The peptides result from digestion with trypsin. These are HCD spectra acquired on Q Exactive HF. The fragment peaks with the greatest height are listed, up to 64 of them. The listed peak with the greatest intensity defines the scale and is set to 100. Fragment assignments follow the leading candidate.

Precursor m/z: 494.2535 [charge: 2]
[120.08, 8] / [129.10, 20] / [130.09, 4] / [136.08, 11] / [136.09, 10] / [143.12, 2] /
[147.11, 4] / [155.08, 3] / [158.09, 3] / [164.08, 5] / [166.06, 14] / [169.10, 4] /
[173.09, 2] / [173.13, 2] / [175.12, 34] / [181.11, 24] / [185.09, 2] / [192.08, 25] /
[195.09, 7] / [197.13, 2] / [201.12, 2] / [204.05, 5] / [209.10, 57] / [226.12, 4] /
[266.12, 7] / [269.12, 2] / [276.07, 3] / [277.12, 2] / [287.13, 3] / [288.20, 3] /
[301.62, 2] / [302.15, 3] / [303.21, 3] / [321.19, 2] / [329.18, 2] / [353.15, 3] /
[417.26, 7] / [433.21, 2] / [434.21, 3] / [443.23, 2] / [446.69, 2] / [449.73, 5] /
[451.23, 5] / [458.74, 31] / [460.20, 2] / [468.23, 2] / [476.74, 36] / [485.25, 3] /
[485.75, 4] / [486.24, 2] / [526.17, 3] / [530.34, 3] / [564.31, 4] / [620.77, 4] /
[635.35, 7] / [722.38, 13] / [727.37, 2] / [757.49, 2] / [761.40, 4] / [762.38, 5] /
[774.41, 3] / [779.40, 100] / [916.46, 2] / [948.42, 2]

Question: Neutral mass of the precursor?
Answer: Result 986.492 Da; calc: (m/z − 1.00728) × 2.

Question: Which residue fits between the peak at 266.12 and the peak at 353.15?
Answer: gap=87.03; residue=serine (S); residue mass=87.03

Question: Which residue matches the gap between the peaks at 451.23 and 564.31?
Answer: gap=113.08; residue=leucine or isoleucine (L/I); residue mass=113.08

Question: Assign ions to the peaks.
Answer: {"175.12": "y1", "451.23": "y3", "564.31": "y4", "635.35": "y5", "722.38": "y6", "779.40": "y7", "916.46": "y8", "458.74": "y8++", "209.10": "b2", "266.12": "b3", "353.15": "b4", "158.09": "y1-NH3", "287.13": "y2-NH3", "433.21": "y3-H2O", "434.21": "y3-NH3", "761.40": "y7-H2O", "762.38": "y7-NH3", "449.73": "y8-H2O++", "181.11": "a2", "485.25": "parent-H2O++", "195.09": "internal-HG", "277.12": "internal-FE", "329.18": "internal-GSAL", "120.08": "Imm-F"}

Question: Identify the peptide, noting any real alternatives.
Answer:
1) AHGSALFER (secure, 99%)

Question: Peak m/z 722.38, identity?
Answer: The peak at m/z 722.38 comes from y6, that is, the last 6 residues (SALFER), charge 1+.

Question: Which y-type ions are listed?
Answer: y1, y3, y4, y5, y6, y7 and y8.